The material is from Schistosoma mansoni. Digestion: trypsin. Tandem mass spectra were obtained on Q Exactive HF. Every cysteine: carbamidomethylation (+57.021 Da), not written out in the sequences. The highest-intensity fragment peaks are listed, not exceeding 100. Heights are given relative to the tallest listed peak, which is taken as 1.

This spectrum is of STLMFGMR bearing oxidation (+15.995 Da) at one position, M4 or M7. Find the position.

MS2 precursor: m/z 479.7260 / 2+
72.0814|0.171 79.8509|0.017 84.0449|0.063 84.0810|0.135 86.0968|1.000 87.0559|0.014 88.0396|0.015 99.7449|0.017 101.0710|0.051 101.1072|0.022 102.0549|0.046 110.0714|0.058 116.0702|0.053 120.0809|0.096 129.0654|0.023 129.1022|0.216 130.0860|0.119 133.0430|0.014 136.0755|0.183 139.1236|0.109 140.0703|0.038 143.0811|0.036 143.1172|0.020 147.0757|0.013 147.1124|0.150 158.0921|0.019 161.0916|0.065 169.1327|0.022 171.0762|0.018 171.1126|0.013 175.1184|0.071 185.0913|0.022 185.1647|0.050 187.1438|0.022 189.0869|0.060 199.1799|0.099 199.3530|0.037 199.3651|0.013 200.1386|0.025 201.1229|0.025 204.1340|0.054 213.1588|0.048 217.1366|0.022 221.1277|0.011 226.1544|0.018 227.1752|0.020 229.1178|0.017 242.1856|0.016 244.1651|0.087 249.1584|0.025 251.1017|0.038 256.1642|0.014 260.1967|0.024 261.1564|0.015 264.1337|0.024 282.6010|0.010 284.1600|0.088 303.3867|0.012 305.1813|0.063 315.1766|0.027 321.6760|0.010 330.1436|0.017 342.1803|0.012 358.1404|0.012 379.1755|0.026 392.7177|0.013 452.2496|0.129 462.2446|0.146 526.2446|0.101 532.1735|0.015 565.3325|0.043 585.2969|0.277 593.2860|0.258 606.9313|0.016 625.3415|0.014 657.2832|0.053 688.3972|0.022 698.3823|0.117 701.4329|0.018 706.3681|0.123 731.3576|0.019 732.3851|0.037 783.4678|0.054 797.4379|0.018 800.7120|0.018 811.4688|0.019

The signal assigned to y3 at 379.1755 and y4 at 526.2446 is compatible with M7 and not with M4. The modification is located at M7, i.e. STLMFGM(ox)R.

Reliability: near certain, 99%
Peak labels: 86.10 is imm. L/I | 120.08 is imm. F | 158.09 is y1-NH3 | 161.09 is a2 | 171.08 is b2-H2O | 175.12 is y1 | 189.09 is b2 | 284.16 is b3-H2O | 315.18 is y3-CH4SO | 379.18 is y3 | 462.24 is y4-CH4SO | 526.24 is y4 | 593.29 is y5-CH4SO | 657.28 is y5 | 706.37 is y6-CH4SO